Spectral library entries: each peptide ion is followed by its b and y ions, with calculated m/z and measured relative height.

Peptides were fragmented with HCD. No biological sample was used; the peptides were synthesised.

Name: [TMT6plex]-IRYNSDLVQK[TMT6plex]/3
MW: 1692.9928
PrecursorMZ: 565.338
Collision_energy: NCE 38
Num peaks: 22
250.181 40 b2 2+
252.671 20 y2 2+
302.205 10 y3 2+
343.254 20 b1
376.276 290 y1
388.734 20 b4 2+
432.250 30 b5 2+
489.764 999 b6 2+
504.334 480 y2
546.306 200 b7 2+
595.840 100 b8 2+
603.403 200 y3
659.869 60 b9 2+
676.380 10 y9 2+
716.487 190 y4
831.514 30 y5
863.494 20 b5
918.546 20 y6
978.521 140 b6
1091.605 60 b7
1190.673 40 b8
1318.732 10 b9

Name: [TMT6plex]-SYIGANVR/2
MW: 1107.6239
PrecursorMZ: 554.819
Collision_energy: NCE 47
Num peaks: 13
175.119 999 y1
274.187 160 y2
317.202 609 b1
388.230 80 y3
459.267 60 y4
480.266 919 b2
516.289 190 y5
593.350 300 b3
629.373 120 y6
650.371 779 b4
721.408 290 b5
792.436 80 y7
835.451 150 b6

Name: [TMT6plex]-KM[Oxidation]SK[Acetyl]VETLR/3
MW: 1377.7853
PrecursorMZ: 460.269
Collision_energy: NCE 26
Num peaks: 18
175.119 120 y1
253.154 40 b2 2+
288.203 40 y2
296.670 30 b3 2+
309.184 50 y5 2+
381.723 130 b4 2+
389.251 210 y3
394.237 90 y6 2+
431.257 90 b5 2+
437.753 200 y7 2+
505.301 320 b2
511.271 40 y8 2+
518.293 819 y4
592.333 100 b3
617.362 999 y5
762.438 50 b4
787.467 100 y6
874.499 210 y7

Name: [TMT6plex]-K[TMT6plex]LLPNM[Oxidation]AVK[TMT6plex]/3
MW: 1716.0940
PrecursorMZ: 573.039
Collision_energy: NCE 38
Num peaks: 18
294.218 110 b1 2+
350.760 549 b2 2+
376.276 270 y1
407.302 999 b3 2+
452.760 70 y6 2+
455.828 30 b4 2+
475.344 190 y2
512.850 210 b5 2+
546.381 280 y3
586.367 40 b6 2+
587.428 70 b1
621.886 30 b7 2+
693.417 20 y4
700.512 80 b2
807.460 20 y5
813.596 100 b3
904.512 60 y6
1024.692 10 b5

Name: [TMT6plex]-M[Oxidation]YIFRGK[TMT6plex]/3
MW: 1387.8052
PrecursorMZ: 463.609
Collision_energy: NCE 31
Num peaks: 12
217.152 143 y2 2+
295.203 214 y3 2+
368.737 357 y4 2+
376.276 571 y1
377.206 500 b1
425.279 357 y5 2+
478.765 214 b5 2+
506.811 999 y6 2+
540.269 714 b2
653.353 500 b3
800.421 71 b4
1012.614 214 y6

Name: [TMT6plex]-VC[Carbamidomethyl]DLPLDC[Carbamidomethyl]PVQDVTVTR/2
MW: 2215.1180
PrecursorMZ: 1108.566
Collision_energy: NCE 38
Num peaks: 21
175.119 90 y1
276.167 30 y2
329.239 190 b1
375.235 20 y3
476.283 50 y4
489.269 80 b2
575.351 340 y5
604.296 999 b3
690.378 40 y6
717.380 280 b4
814.433 30 b5
818.437 20 y7
927.517 40 b6
1014.558 70 y9
1042.544 160 b7
1174.589 270 y10
1202.575 50 b8
1289.615 30 y11
1402.699 20 y12
1499.752 100 y13
1612.836 50 y14

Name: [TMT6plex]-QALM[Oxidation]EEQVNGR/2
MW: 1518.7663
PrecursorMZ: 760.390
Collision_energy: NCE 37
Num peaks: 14
175.119 480 y1
232.140 170 y2
346.183 180 y3
358.229 999 b1
429.266 829 b2
445.252 110 y4
542.350 629 b3
573.310 480 y5
689.385 140 b4
702.353 330 y6
818.428 150 b5
831.396 290 y7
947.471 110 b6
1075.529 100 b7